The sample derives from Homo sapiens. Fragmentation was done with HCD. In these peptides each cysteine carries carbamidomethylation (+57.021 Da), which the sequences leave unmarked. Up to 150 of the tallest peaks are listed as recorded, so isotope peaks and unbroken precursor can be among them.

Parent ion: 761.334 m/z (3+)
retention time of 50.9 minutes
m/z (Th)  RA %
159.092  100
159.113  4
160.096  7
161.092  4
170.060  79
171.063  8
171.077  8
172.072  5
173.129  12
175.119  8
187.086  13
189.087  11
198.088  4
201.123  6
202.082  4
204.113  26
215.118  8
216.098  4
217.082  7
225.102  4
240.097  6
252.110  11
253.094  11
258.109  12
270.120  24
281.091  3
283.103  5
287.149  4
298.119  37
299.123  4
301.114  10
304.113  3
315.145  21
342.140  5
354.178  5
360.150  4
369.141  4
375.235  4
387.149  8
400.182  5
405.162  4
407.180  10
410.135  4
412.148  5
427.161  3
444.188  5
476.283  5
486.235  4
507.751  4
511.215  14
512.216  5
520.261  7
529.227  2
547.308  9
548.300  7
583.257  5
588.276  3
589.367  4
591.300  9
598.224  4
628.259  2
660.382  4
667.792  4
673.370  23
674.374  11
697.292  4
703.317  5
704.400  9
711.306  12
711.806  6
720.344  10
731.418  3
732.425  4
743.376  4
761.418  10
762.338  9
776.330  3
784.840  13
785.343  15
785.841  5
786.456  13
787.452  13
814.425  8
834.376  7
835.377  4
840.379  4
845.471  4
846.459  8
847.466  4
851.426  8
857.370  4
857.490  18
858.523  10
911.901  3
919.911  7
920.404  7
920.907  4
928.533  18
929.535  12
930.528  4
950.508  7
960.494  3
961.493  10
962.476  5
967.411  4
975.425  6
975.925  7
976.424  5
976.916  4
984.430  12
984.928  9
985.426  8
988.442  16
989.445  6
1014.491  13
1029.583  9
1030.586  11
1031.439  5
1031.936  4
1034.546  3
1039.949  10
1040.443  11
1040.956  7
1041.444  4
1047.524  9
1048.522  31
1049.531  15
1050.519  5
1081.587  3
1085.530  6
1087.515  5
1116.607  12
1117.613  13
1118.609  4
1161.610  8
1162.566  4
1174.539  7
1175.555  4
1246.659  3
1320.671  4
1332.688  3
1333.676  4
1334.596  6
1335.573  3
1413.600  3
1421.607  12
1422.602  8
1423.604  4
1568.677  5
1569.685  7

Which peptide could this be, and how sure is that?
WQQ[+0.9840]GNVFSCSVMHEALHNH
Conf.: firm

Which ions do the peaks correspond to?
159.092,imm(W)
160.096,imm(W) M+1
252.110,y2-H2O
253.094,y2-NH3
270.120,y2
287.149,a2
298.119,b2-NH3
299.123,b2-NH3 M+1
301.114,internal Q[+0.9840]GN
315.145,b2
400.182,internal Q[+0.9840]GNV
407.180,y3
427.161,b3-NH3
444.188,b3
520.261,y4
591.300,y5
598.224,b5-NH3
667.792,y11²⁺
697.292,b6-NH3
703.317,y6-NH3
711.306,y12²⁺
711.806,y12²⁺ M+1
720.344,y6
776.330,y13-NH3²⁺
784.840,y13²⁺
785.343,y13²⁺ M+1
785.841,y13²⁺ M+2
834.376,y14²⁺
840.379,y7-NH3
919.911,y16²⁺
975.425,y17-H2O²⁺
975.925,y17-H2O²⁺ M+1
976.424,y17-H2O²⁺ M+2
984.430,y17²⁺
984.928,y17²⁺ M+1
985.426,y17²⁺ M+2
988.442,y8
989.445,y8 M+1
1039.949,y18-NH3²⁺
1040.443,y18-NH3²⁺ M+1
1087.515,y9
1174.539,y10
1421.607,y12
1422.602,y12 M+1
1423.604,y12 M+2
1568.677,y13
1569.685,y13 M+1

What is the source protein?
Immunoglobulin gamma-1 heavy chain (P0DOX5), residues 419 to 437; it is shared, with other genes numbering 2.

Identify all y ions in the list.
y2, y3, y4, y5, y6, y8, y9, y10, y11, y12, y13, y14, y16 and y17.

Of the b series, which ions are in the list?
b2 and b3.

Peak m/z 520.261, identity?
The annotation at m/z 520.261 is y4, which stands for the last 4 residues (LHNH), charge 1+.